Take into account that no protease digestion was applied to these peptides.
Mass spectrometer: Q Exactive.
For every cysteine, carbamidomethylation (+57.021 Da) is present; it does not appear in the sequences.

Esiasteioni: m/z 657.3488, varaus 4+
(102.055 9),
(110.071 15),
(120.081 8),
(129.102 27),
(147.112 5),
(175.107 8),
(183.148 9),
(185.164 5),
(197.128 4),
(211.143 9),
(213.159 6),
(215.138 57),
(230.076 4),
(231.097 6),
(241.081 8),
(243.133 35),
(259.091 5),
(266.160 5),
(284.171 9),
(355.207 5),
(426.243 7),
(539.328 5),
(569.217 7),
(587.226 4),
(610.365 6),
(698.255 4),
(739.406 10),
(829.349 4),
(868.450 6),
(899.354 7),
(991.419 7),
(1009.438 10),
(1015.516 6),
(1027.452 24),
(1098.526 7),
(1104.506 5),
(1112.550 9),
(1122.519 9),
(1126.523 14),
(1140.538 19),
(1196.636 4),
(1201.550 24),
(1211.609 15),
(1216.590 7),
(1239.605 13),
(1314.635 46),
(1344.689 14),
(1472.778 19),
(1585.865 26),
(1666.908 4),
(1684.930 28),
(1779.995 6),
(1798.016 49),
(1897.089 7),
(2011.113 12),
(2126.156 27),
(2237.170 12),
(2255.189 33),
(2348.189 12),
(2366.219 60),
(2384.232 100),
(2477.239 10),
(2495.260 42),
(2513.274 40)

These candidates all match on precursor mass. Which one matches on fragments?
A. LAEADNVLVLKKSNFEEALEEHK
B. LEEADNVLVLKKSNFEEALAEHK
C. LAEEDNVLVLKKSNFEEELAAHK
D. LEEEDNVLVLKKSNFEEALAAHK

D; LEEEDNVLVLKKSNFEEALAAHK.

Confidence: very strong
Peak identities: y21 at 2384.232, y21-18 at 2366.219, a2 at 215.138, y16 at 1798.016, y22-18 at 2495.260, y22 at 2513.274, b2 at 243.133, y20 at 2255.189, y15 at 1684.930, y1-18 at 129.102, y19 at 2126.156, y14 at 1585.865, y13 at 1472.778, imm(H) at 110.071, y12 at 1344.689, y18 at 2011.113, y20-18 at 2237.170, y7 at 739.406, imm(E) at 102.055, y2 at 284.171, imm(F) at 120.081, EE-18 internal at 241.081, y11 at 1216.590, y17 at 1897.089, y4 at 426.243, y16-18 at 1779.995, VL internal at 213.159, y8 at 868.450, y6 at 610.365, EE-28 internal at 231.097, y9 at 1015.516, EE internal at 259.091, y1 at 147.112, y5 at 539.328, VL-28 internal at 185.164, y3 at 355.207, y2-18 at 266.160, y15-18 at 1666.908, DN internal at 230.076, b7 at 829.349